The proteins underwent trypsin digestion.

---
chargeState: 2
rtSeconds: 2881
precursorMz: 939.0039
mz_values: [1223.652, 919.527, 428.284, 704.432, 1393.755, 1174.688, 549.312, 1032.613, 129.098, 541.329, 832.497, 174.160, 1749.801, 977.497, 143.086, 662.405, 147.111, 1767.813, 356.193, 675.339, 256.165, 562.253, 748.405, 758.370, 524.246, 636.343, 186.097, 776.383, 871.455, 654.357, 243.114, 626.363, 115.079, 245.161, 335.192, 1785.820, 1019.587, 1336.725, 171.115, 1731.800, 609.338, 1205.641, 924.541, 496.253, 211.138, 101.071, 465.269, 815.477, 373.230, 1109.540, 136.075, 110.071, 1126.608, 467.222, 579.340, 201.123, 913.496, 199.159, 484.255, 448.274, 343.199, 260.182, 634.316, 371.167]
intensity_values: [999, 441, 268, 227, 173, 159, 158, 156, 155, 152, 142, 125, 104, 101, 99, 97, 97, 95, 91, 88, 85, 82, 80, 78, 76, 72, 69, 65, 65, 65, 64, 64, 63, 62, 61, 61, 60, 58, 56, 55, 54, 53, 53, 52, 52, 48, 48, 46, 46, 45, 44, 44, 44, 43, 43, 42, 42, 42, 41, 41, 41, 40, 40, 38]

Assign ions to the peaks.
y1 +K = 147.111; y3 +ST = 335.192; y4 +L = 448.274; y6 +IT = 662.405; y8 +YV = 924.541; y10 +SD = 1126.608; y11 +P = 1223.652; y12 +L = 1336.725; y13 +G = 1393.755; b2 +LG = 171.115; b4 +GQ = 356.193; b5 +Q = 484.255; b7 +GL = 654.357; y11-H2O = 1205.641; b5-NH3 = 467.222; b6-NH3 = 524.246; b7-H2O = 636.343; a7 = 626.363; internal-GGQQ = 371.167; internal-PSDYV = 562.253; internal-PSDYVI = 675.339; imm. Q = 101.071; imm. Y = 136.075

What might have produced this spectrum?
LGGQQGLPSDYVITLSTK - very strong

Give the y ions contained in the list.
y1, y3, y4, y6, y8, y10, y11, y12 and y13.

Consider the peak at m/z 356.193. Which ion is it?
The ion at m/z 356.193 is b4, corresponding to the first 4 residues (LGGQ), charge 1+.

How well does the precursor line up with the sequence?
The calculated m/z equals 939.0044; accordingly, the error equals -0.5 ppm.